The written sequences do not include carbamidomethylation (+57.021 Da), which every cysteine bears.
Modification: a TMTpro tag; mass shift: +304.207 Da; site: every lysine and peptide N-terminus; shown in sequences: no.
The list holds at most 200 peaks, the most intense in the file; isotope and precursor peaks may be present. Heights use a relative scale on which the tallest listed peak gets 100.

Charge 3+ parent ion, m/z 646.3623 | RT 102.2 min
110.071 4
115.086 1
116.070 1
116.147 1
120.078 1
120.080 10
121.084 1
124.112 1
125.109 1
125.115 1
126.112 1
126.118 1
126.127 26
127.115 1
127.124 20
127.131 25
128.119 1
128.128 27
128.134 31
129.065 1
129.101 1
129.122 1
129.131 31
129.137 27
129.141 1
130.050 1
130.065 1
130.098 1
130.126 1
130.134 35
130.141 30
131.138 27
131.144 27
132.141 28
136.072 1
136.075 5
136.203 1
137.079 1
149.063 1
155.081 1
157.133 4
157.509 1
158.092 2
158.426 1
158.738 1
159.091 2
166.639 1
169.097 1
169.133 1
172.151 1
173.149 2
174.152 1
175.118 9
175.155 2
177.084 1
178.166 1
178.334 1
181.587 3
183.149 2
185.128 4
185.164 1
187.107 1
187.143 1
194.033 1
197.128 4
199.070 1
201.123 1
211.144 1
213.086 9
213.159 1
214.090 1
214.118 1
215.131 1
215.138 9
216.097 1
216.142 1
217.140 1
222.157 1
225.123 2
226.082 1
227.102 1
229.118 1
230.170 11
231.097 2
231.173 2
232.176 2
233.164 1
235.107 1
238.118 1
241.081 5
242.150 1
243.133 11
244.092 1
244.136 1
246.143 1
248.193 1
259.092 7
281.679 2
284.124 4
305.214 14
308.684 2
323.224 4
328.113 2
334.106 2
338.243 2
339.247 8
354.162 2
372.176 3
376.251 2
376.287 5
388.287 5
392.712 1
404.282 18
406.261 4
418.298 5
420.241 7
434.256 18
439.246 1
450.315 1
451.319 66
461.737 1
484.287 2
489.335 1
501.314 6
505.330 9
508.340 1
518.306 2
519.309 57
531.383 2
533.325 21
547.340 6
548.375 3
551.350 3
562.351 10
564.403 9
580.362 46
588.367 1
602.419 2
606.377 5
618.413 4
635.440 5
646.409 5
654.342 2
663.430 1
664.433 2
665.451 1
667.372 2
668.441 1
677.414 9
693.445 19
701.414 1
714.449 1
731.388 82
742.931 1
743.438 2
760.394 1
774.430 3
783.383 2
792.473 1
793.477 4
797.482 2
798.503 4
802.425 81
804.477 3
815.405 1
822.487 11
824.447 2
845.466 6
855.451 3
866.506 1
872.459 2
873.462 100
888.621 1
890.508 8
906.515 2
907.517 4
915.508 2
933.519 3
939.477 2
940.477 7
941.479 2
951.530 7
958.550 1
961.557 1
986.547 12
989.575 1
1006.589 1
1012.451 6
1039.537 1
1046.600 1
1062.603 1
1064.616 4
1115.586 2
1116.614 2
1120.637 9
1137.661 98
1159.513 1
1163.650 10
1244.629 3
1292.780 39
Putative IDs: {"VDPDAALEELEK": 0.99}
Modifications: only the fixed ones
Molecular formula: C73[13C]14H143N15[15N]4O29
Calculated monoisotopic mass: 1936.0650 Da
Share of listed intensity explained: 66%
Bonds covered: 10 of 11
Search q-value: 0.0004
Protein match: U3 small nucleolar RNA-associated protein 14 homolog A (Utp14a, Q640M1)
Protein positions: 274-285
Organism: Mus musculus
Residues whose order the peaks leave open: P3-D4
Fragment ions: 126.118 -> reporter | 126.127 -> reporter | 127.124 -> reporter | 127.131 -> reporter | 128.128 -> reporter | 128.134 -> reporter | 129.131 -> reporter | 129.137 -> reporter | 129.141 -> reporter | 130.134 -> reporter | 130.141 -> reporter | 131.138 -> reporter | 131.144 -> reporter | 132.141 -> reporter | 157.133 -> internal-AL-CO | 185.128 -> internal-AL | 213.086 -> internal-DP | 214.090 -> internal-DP isotope | 215.138 -> internal-LE-CO | 216.142 -> internal-LE-CO isotope | 225.123 -> internal-LE-H2O | 231.097 -> internal-EE-CO | 241.081 -> internal-EE-H2O | 243.133 -> internal-LE | 244.136 -> internal-LE isotope | 259.092 -> internal-EE | 281.679 -> y2-H2O++ | 284.124 -> internal-PDA | 305.214 -> cleaved tag | 328.113 -> internal-DPD | 372.176 -> internal-LEE | 376.287 -> a1+ | 404.282 -> b1+ | 451.319 -> y1+ | 519.309 -> b2+ | 562.351 -> y2-H2O+ | 580.362 -> y2+ | 588.367 -> a3+ | 693.445 -> y3+ | 731.388 -> b4+ | 774.430 -> a5+ | 802.425 -> b5+ | 804.477 -> y4-H2O+ | 822.487 -> y4+ | 845.466 -> a6+ | 855.451 -> b6-H2O+ | 873.462 -> b6+ | 933.519 -> y5-H2O+ | 951.530 -> y5+ | 958.550 -> a7+ | 986.547 -> b7+ | 1046.600 -> y6-H2O+ | 1064.616 -> y6+ | 1115.586 -> b8+ | 1244.629 -> b9+
Likely interfering peptide: TVTAM(ox)DVVYALK (3+), giving 505.330 -> b2+ | 564.403 -> y2+ | 606.377 -> b3+ | 635.440 -> y3+ | 677.414 -> b4+ | 798.503 -> y4+ | 824.447 -> b5+ | 939.477 -> b6+

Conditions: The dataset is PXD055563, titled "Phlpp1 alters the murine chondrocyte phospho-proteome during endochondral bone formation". Organism: Mus musculus. Sample conditions: material: chondrocytes; extract: total protein (unenriched); fraction: 03. Digestion enzyme: trypsin. Instrument for these spectra: Orbitrap Fusion Lumos.